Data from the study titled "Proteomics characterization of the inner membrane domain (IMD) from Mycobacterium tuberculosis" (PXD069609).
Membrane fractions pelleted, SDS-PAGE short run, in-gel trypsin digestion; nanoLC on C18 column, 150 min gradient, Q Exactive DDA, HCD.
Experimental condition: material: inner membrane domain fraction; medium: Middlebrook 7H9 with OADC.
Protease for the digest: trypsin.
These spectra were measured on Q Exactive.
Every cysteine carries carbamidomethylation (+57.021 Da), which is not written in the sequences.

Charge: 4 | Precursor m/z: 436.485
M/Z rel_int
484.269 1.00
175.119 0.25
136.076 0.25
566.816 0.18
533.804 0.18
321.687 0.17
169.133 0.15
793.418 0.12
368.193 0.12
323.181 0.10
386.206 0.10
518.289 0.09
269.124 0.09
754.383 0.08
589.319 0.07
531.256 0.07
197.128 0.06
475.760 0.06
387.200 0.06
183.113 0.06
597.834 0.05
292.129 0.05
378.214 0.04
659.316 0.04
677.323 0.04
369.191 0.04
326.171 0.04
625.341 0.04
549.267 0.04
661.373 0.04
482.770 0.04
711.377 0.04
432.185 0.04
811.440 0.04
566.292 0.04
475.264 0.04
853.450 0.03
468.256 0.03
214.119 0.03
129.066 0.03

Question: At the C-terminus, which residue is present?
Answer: Arginine, R.

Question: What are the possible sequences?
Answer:
#1 VGGATYQVPVEVRPDR (confidence 99%)

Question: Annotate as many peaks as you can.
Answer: 129.066 = internal GA, 136.076 = Imm-Y, 169.133 = internal VP-CO, 175.119 = y1, 197.128 = internal VP, 214.119 = b3, 292.129 = internal YQ, 321.687 = y5^2+, 323.181 = y8^3+, 326.171 = internal PVE, 368.193 = b5-H2O, 369.191 = y3-H2O, 386.206 = b5, 387.200 = y3, 468.256 = internal VRPD, 475.264 = y8-H2O^2+, 475.760 = y8-NH3^2+, 484.269 = y8^2+, 531.256 = b6-H2O, 533.804 = y9^2+, 549.267 = b6, 589.319 = y10-NH3^2+, 597.834 = y10^2+, 625.341 = y5-NH3, 659.316 = b7-H2O, 677.323 = b7, 754.383 = y6-NH3, 853.450 = y7-NH3

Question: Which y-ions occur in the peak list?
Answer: y1, y3, y5, y8, y9 and y10.

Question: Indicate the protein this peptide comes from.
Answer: Small ribosomal subunit protein uS7 (rpsG, P9WH29), residues 80 to 95.

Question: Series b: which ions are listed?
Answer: b3, b5, b6 and b7.